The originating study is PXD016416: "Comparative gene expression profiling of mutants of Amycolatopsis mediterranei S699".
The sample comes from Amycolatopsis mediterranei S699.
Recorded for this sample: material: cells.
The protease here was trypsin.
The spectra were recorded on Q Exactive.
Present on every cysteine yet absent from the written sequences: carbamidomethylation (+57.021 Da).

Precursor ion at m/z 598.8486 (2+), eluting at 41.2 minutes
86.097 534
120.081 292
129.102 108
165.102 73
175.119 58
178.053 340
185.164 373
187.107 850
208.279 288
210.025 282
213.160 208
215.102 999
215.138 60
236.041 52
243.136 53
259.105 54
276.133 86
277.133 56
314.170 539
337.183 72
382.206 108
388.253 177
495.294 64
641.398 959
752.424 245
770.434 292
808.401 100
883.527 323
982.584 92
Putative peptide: DVVIEPGVQLK - very high
Calculated monoisotopic mass: 1195.6812 Da; From protein: Bifunctional protein GlmU (glmU, A0A9R0P624); Location: 281-291; Residues whose order the peaks leave open: D1-V2, P6-V8, Q9-K11
Peak annotations: 388.253 [y3 +QLK], 641.398 [y6 +PGV], 770.434 [y7 +E], 883.527 [y8 +I], 982.584 [y9 +V], 215.102 [b2 +DV], 314.170 [b3 +V], 129.102 [y1-H2O], 752.424 [y7-H2O], 187.107 [a2], 185.164 [internal-VI-CO], 213.160 [internal-VI], 382.206 [internal-PGVQ], 495.294 [internal-PGVQL], 86.097 [immonium L/I]